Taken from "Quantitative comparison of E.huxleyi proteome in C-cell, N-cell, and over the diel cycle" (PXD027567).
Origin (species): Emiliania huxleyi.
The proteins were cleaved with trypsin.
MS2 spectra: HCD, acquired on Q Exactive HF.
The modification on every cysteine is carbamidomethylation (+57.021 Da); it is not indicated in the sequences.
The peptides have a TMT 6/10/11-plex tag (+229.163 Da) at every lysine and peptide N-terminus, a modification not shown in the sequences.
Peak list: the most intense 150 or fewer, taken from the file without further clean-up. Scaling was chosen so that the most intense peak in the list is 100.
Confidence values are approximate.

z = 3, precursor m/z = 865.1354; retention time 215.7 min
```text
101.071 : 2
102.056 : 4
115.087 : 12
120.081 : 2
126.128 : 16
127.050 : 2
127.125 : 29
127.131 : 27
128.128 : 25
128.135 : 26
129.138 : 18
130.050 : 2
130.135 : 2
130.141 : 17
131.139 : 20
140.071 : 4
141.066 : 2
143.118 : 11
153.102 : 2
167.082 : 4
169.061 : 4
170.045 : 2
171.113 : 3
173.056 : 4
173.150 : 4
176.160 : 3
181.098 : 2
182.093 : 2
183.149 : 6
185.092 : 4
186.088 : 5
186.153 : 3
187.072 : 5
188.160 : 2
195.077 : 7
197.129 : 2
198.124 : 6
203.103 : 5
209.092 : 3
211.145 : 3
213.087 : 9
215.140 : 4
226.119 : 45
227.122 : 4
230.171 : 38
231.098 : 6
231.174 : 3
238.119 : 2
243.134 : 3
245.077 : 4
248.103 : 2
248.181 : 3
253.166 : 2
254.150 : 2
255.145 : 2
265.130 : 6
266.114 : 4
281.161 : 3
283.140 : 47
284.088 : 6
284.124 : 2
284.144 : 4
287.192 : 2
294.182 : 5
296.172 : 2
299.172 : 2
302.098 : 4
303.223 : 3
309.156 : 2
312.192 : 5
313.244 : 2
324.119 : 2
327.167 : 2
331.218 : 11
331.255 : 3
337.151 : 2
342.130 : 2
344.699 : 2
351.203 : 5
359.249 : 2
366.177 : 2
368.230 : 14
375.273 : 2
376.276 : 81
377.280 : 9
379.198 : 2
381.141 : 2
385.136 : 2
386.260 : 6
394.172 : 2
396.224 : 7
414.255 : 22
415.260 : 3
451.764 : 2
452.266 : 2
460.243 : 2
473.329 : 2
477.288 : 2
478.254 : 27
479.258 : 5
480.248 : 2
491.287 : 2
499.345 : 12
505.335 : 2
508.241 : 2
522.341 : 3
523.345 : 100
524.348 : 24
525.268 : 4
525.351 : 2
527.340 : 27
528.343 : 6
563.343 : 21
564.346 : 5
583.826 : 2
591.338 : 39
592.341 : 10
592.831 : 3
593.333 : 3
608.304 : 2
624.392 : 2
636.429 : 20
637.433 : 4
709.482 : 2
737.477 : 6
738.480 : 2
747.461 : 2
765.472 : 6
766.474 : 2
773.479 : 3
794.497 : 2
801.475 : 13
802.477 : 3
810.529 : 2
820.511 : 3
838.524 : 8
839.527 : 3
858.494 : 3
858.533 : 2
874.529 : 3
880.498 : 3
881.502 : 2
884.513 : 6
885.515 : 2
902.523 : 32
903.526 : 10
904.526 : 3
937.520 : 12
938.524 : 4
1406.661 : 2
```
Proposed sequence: TM(+15.99)IPLTPQGIETEGDEIFK
Confidence in the match: 0.99
Precursor error: +3.1 ppm; Share of listed intensity explained: 84%; Cleavages seen: 11 of 18; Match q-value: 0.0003; Protein: F-ATPase gamma subunit (ATPase, R1DKU4); Order not shown by the fragments: P4-L5, P7-E13
Marked peaks:
* 523.345 = y2+
* 376.276 = y1+
* 283.140 = internal PQG
* 226.119 = internal PQ
* 591.338 = b3+
* 230.171 = cleaved tag
* 902.523 = b6+
* 127.125 = tag reporter
* 127.131 = tag reporter
* 478.254 = b2+
* 527.340 = b3-CH4SO+
* 128.135 = tag reporter
* 128.128 = tag reporter
* 524.348 = y2+ isotope
* 414.255 = b2-CH4SO+
* 563.343 = a3+
* 131.139 = tag reporter
* 636.429 = y3+
* 129.138 = tag reporter
* 130.141 = tag reporter
* 126.128 = tag reporter
* 801.475 = b5+
* 937.520 = y6+
* 331.218 = b1+
* 143.118 = internal GI-CO
* 592.341 = b3+ isotope
* 903.526 = b6+ isotope
* 377.280 = y1+ isotope
* 213.087 = internal ET-H2O
* 838.524 = b6-CH4SO+
* 396.224 = internal PQGI
* 231.098 = internal ET
* 737.477 = b5-CH4SO+
* 765.472 = y4+
* 198.124 = internal PQ-CO
* 183.149 = internal IP-CO
* 884.513 = b6-H2O+
* 284.088 = internal EGD-H2O
* 528.343 = b3-CH4SO+ isotope
* 479.258 = b2+ isotope
* 186.088 = internal QG
* 294.182 = internal PLT-H2O
* 203.103 = internal ET-CO
* 187.072 = internal EG
* 312.192 = internal PLT
* 564.346 = a3+ isotope
* 637.433 = y3+ isotope
* 284.144 = internal PQG isotope
* 938.524 = y6+ isotope
* 245.077 = internal DE
* 227.122 = internal PQ isotope
* 102.056 = immonium E
* 525.268 = y7-NH3++
* 169.061 = internal EG-H2O
* 215.140 = internal LT
* 302.098 = internal EGD
* 173.056 = internal GD
* 171.113 = internal GI
* 802.477 = b5+ isotope
* 839.527 = b6-CH4SO+ isotope
* 880.498 = y5+
* 874.529 = a6+
* 231.174 = cleaved tag isotope
* 211.145 = internal IP
* 904.526 = b6+ 2nd isotope
* 773.479 = a5+
* 243.134 = internal IE
* 303.223 = a1+
* 415.260 = b2-CH4SO+ isotope
* 747.461 = y4-H2O+
* 197.129 = internal LT-H2O
* 525.351 = y2+ 2nd isotope
* 460.243 = b2-H2O+
* 299.172 = internal QGI
* 624.392 = b4-CH4SO+
* 130.135 = tag reporter
* 738.480 = b5-CH4SO+ isotope
* 120.081 = immonium F
* 359.249 = y1-NH3+
* 885.515 = b6-H2O+ isotope
* 309.156 = internal TPQ-H2O
* 766.474 = y4+ isotope
* 101.071 = immonium Q
* 505.335 = y2-H2O+
* 327.167 = internal TPQ
* 881.502 = y5+ isotope